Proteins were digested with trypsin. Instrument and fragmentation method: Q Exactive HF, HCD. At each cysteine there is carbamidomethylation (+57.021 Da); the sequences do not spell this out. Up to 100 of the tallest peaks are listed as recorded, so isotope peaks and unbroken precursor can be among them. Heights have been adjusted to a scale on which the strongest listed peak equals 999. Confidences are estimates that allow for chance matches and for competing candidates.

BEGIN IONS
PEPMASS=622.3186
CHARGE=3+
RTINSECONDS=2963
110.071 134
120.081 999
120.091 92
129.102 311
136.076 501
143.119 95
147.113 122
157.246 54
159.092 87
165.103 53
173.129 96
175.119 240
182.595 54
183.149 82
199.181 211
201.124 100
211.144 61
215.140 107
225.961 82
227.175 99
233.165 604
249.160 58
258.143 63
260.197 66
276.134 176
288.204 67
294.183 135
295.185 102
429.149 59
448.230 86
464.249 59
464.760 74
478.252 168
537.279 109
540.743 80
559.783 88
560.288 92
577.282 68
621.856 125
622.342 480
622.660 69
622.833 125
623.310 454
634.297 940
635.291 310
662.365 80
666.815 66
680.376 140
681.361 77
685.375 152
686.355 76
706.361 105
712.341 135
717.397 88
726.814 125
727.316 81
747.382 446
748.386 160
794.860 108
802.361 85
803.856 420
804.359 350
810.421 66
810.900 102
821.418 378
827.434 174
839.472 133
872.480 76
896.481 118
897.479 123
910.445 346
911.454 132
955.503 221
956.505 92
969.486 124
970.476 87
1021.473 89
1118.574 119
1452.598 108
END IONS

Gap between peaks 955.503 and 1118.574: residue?
Difference 163.071, in line with tyrosine (Y) (residue mass 163.063).

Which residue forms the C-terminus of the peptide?
Residue: arginine (R).

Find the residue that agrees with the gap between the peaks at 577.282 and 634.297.
Here the gap is 57.015, a match for glycine (G) with its residue mass of 57.021.

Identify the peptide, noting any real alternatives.
KHDVTVFQYIGELCR
Estimated confidence: very strong

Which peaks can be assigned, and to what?
* 110.071 = Imm-H
* 120.081 = Imm-F
* 136.076 = Imm-Y
* 173.129 = internal VT-28
* 175.119 = y1
* 201.124 = internal VT
* 276.134 = internal FQ
* 448.230 = y3
* 478.252 = b8(2+)
* 559.783 = b9(2+)
* 560.288 = b9(2+) iso1
* 577.282 = y4
* 634.297 = y5
* 662.365 = b6-18
* 680.376 = b6
* 747.382 = y6
* 748.386 = y6 iso1
* 810.421 = b7-17
* 827.434 = b7
* 910.445 = y7
* 911.454 = y7 iso1
* 955.503 = b8
* 956.505 = b8 iso1
* 1021.473 = y8-17
* 1118.574 = b9